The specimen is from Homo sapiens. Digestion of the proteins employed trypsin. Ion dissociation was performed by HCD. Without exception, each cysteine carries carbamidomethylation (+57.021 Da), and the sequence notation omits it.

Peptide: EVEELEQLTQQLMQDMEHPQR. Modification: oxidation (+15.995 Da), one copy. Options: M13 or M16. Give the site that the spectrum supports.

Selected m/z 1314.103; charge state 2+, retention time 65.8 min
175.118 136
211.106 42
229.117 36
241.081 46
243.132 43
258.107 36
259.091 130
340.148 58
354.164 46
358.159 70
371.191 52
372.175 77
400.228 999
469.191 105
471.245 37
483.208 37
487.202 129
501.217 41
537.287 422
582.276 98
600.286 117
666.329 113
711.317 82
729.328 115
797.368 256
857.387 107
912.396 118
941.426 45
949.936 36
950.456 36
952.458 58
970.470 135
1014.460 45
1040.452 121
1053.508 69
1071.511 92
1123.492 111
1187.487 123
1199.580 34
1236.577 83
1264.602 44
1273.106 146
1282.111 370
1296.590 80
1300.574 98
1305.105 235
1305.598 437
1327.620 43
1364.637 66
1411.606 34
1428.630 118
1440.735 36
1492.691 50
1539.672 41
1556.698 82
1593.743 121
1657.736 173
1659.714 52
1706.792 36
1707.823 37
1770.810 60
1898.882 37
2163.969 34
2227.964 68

The signal assigned to y6 at 797.368, y7 at 912.396 and y8 at 1040.452 is compatible with M13 and not with M16. EVEELEQLTQQLM[Oxidation]QDMEHPQR, modified at M13.

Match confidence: 0.99
Peak labels:
  175.118 y1
  211.106 b2-18
  229.117 b2
  241.081 int(EE-18)
  243.132 int(EL)
  258.107 int(EQ)
  259.091 int(EE)
  340.148 b3-18
  354.164 int(EEL-18)
  358.159 b3
  371.191 int(LEQ)
  372.175 int(EEL)
  400.228 y3
  469.191 b4-18
  471.245 int(VEEL)
  487.202 b4
  501.217 int(EELE)
  537.287 y4
  582.276 b5-18
  600.286 b5
  666.329 y5
  711.317 b6-18
  729.328 b6
  797.368 y6
  857.387 b7
  912.396 y7
  941.426 y15-17^2+
  949.936 y15^2+
  952.458 b8-18
  970.470 b8
  1014.460 y16^2+
  1040.452 y8
  1053.508 b9-18
  1071.511 b9
  1123.492 y9-64
  1187.487 y9
  1199.580 b10
  1236.577 y10-64
  1282.111 prec-64^2+
  1300.574 y10
  1305.105 prec-18^2+
  1305.598 prec-17^2+
  1327.620 b11
  1364.637 y11-64
  1411.606 y11-17
  1428.630 y11
  1492.691 y12-64
  1539.672 y12-17
  1556.698 y12
  1593.743 y13-64
  1657.736 y13
  1770.810 y14
  1898.882 y15
  2163.969 b18-64
  2227.964 b18